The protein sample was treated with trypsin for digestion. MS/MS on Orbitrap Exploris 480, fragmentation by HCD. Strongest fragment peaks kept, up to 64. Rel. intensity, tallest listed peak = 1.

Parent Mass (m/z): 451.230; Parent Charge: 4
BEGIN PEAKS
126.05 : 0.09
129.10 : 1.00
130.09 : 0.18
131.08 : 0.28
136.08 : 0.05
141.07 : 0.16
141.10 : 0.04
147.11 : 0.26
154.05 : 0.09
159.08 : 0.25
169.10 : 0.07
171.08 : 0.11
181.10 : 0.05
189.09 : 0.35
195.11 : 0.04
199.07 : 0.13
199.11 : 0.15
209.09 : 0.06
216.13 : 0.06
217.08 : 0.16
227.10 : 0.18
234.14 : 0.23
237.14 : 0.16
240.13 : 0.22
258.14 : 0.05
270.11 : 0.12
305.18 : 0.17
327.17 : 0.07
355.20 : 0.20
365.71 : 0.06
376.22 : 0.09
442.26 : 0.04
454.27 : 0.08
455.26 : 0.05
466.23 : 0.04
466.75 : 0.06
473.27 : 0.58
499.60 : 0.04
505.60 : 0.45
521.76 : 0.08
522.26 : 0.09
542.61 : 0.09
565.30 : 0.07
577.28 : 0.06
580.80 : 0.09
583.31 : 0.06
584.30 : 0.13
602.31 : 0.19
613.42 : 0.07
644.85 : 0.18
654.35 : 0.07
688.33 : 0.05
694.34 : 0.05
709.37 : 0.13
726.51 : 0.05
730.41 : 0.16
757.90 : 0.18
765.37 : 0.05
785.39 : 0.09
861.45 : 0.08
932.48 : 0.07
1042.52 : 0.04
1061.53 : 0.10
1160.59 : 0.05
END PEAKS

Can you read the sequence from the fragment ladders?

The neutral mass is 1800.891 Da for the 4+ precursor at m/z 451.230.

Series: y; read from: C-terminus; start: water plus a proton (19.018):
y1 147.11: +128.09 = K
y2 234.14: +87.03 = S
y3 305.18: +71.04 = A
y4 376.22: +71.04 = A
y5 473.27: +97.05 = P
y6 602.31: +129.04 = E
y7 730.41: +128.10 = K
y8 861.45: +131.04 = M
y9 932.48: +71.03 = A
y10 1061.53: +129.05 = E
y11 1160.59: +99.06 = V
Interval from the last y ion to the full peptide (MH+): 641.31 = an open gap

Reading, N- to C-terminus: <641.31>VEAMKEPAASK (unresolved stretches are given as masses).

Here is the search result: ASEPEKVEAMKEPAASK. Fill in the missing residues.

ASEPEK weighs 641.302, for the gap of 641.31.
The whole peptide comes to 1800.893 Da, against 1800.891 measured.

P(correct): 0.99
Annotated peaks:
129.10 → y1-H2O
130.09 → y1-NH3
131.08 → a2
141.07 → b2-H2O
141.10 → internal PA-CO
147.11 → y1
159.08 → b2
169.10 → internal PA
189.09 → internal SE-CO
199.07 → internal SE-H2O
199.11 → internal EP-CO
209.09 → internal EP-H2O
216.13 → y2-H2O
217.08 → internal SE
227.10 → internal EP
234.14 → y2
237.14 → y5^2+
240.13 → internal PAA
258.14 → internal EK
270.11 → b3-H2O
305.18 → y3
327.17 → internal PAAS
355.20 → internal PEK
365.71 → y7^2+
376.22 → y4
454.27 → internal PEKV
455.26 → y5-H2O
466.75 → y9^2+
473.27 → y5
505.60 → y14^3+
522.26 → y10-H2O^2+
580.80 → y11^2+
583.31 → internal PEKVE
584.30 → y6-H2O
602.31 → y6
644.85 → y12^2+
654.35 → internal PEKVEA
709.37 → y13^2+
730.41 → y7
757.90 → y14^2+
861.45 → y8
932.48 → y9
1061.53 → y10
1160.59 → y11